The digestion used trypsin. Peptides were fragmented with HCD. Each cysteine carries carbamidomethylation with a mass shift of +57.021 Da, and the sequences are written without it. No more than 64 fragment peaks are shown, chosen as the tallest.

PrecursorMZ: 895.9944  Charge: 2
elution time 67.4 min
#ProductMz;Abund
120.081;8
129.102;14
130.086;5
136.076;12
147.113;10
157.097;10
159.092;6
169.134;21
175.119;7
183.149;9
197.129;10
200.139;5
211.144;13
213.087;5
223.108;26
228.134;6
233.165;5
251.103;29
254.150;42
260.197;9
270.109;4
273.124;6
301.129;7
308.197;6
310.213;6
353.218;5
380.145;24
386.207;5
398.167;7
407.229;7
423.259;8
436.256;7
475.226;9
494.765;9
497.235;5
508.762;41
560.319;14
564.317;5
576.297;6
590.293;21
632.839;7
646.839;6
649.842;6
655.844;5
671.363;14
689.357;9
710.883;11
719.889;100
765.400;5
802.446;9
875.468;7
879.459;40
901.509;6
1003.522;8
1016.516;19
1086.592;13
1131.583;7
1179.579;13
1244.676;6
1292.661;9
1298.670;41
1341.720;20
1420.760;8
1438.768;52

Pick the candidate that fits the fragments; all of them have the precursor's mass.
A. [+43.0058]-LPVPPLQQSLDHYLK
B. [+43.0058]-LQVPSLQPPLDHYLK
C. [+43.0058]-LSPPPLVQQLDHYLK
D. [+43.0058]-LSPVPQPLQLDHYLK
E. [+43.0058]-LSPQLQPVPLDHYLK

Result: A, [+43.0058]-LPVPPLQQSLDHYLK.

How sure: almost certain
Interpreted peaks:
a1 129.102
y1-NH3 130.086
imm. Y 136.076
y1 147.113
b1 157.097
internal-PV-CO 169.134
internal-PL-CO 183.149
internal-PV 197.129
internal-PL 211.144
b2 254.150
y2 260.197
internal-HY 301.129
internal-PPL 308.197
b3 353.218
y3 423.259
internal-PPLQ 436.256
y4 560.319
internal-PPLQQ 564.317
y11^2 671.363
y12-H2O^2 710.883
y12^2 719.889
y7 875.468
y8 1003.522
y9 1131.583
y10 1244.676
y11 1341.720
y12-H2O 1420.760
y12 1438.768